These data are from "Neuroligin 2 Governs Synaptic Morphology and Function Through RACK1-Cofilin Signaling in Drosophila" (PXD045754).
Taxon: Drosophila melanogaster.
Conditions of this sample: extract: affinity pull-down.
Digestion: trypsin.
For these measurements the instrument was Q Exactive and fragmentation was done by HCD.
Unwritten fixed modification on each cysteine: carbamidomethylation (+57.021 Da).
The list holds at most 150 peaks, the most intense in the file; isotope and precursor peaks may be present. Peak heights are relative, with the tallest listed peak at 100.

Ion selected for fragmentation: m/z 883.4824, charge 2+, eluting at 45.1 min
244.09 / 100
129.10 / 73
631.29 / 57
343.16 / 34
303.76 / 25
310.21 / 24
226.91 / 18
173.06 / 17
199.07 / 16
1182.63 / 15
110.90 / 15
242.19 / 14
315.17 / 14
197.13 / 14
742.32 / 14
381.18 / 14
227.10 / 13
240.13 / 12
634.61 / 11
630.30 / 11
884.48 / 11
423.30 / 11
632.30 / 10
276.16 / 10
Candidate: DGAVLKPVIIEPEEEK, probability 90%
Elemental formula: C79H132N18O27
Monoisotopic mass: 1764.9509 Da
Error: -0.4 ppm
Matched intensity: 74%
Cleavages seen: 6 of 15
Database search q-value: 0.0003
Source protein: Bent, isoform H (bt, L0MPZ1)
Organism: Drosophila melanogaster
Fragment ions:
- 276.16: y2
- 631.29: y5
- 1182.63: y10
- 173.06: b2
- 244.09: b3
- 343.16: b4
- 129.10: y1-H2O
- 742.32: y6-H2O
- 315.17: a4
- 197.13: int PV
- 227.10: int EP
- 242.19: int LK
- 310.21: int PVI
- 423.30: int PVII